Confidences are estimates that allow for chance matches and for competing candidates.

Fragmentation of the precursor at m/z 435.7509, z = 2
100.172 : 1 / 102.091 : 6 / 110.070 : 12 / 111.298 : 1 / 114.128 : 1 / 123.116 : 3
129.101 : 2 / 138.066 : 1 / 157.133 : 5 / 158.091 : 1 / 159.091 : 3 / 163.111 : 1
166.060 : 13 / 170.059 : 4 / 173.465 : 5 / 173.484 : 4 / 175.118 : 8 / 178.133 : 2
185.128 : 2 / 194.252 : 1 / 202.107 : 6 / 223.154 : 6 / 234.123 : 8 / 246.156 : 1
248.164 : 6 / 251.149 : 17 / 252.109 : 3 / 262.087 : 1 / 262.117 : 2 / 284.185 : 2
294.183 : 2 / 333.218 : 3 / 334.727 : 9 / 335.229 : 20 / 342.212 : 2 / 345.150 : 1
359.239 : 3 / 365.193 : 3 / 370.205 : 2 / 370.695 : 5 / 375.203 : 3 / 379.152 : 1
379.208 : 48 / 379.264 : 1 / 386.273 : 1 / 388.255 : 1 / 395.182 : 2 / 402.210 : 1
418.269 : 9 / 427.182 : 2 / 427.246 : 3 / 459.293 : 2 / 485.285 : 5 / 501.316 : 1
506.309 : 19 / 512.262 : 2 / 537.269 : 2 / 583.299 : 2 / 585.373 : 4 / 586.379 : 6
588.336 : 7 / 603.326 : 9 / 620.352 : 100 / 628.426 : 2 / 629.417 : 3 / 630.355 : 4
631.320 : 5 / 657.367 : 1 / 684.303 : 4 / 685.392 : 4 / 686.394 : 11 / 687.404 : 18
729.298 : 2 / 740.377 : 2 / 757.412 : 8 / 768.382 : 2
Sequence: IHNFLAR - near certain, 99%
Modifications: none
Elemental formula: C40H63N13O9
Bond coverage: 6 of 6
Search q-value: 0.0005
Protein: Dihydroorotate dehydrogenase (quinone), mitochondrial (ura3, B6JXQ5)
Species: Schizosaccharomyces japonicus
Measured neutral mass: 869.487 Da
Order taken from the database: none
What each peak is: 175.118 is y1, 246.156 is y2, 359.239 is y3, 506.309 is y4, 620.352 is y5, 757.412 is y6, 379.208 is y6^2+, 251.149 is b2, 365.193 is b3, 512.262 is b4, 158.091 is y1-NH3, 342.212 is y3-NH3, 603.326 is y5-NH3, 740.377 is y6-NH3, 370.695 is y6-NH3^2+, 223.154 is a2, 157.133 is internal LA-CO, 185.128 is internal LA, 234.123 is internal NF-CO, 252.109 is internal HN, 262.117 is internal NF, 375.203 is internal NFL, 110.070 is Imm-H

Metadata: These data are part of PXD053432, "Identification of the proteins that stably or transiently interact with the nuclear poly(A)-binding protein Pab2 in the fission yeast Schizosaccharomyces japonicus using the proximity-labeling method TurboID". Taxon: Schizosaccharomyces japonicus. Sample details: material: vegetative cells; genotype: Pab2-TurboID fusion; treatment: bait: Pab2-TurboID proximity labeling; extract: streptavidin enrichment of biotinylated proteins. Proteins were proteolysed with trypsin. Instrument used: Orbitrap Fusion. Fragmentation used: HCD.